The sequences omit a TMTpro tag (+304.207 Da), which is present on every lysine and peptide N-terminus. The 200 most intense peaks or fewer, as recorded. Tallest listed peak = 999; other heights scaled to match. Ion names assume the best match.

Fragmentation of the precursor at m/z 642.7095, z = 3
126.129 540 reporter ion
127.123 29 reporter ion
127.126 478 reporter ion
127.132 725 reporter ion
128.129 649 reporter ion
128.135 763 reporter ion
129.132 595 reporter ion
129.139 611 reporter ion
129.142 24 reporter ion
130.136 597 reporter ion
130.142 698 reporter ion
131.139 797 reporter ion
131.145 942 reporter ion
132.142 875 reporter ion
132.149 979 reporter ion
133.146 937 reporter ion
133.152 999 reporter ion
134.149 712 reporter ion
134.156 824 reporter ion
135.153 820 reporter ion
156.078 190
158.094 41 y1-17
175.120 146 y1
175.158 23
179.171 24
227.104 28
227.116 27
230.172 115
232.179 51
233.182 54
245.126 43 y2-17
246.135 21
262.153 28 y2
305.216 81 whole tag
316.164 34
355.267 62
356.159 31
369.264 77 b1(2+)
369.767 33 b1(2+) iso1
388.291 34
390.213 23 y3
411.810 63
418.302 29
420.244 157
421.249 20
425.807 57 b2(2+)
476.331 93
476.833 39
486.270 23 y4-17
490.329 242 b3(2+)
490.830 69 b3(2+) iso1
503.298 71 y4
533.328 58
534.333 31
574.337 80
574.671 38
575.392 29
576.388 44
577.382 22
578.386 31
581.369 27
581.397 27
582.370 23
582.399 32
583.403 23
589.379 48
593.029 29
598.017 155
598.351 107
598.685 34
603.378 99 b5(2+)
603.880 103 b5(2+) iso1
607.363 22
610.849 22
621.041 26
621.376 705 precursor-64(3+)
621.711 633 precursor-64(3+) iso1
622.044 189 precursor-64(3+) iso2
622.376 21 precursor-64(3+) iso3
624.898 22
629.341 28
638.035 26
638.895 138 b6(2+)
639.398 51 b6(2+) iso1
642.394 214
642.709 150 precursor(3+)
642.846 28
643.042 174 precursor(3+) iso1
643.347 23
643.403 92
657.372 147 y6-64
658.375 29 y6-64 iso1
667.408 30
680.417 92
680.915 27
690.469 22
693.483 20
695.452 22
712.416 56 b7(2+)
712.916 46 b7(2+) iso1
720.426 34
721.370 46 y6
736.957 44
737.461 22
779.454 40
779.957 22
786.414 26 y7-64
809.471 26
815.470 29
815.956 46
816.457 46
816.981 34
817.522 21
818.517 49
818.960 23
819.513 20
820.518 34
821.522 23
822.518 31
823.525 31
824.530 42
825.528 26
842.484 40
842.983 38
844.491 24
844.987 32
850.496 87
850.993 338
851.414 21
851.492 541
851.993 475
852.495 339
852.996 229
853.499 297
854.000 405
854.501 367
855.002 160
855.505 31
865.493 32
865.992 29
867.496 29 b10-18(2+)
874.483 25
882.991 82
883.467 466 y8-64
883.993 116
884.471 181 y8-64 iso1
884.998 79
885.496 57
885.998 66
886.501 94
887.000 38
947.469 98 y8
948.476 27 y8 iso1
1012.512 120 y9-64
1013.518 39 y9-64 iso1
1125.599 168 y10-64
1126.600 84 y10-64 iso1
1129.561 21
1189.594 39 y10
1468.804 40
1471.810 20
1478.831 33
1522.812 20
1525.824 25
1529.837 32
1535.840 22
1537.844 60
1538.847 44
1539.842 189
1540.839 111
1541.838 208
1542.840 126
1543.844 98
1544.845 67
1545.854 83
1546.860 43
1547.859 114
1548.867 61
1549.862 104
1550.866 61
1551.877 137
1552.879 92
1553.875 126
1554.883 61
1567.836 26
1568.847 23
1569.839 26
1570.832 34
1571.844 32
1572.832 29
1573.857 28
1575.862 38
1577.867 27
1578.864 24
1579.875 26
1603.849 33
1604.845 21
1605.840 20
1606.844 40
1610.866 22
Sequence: KIEPEAM[Oxidation]LQSR
Confidence: 90%
PTMs: oxidation on M7; Molecular formula: C71[13C]14H146N18[15N]4O25S; Mass error: +8.6 ppm; Bonds covered: 9 of 10; Species: Mus musculus; Precursor neutral mass: 1925.107 Da; Residues whose order the peaks leave open: P4-E5

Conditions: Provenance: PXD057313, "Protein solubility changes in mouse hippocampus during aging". The sample under study is from Mus musculus. Sample conditions: run type: fraction series; material: hippocampus; fraction: 6. The protease used was trypsin. Instrument: Orbitrap Exploris 480 (fragmentation by HCD).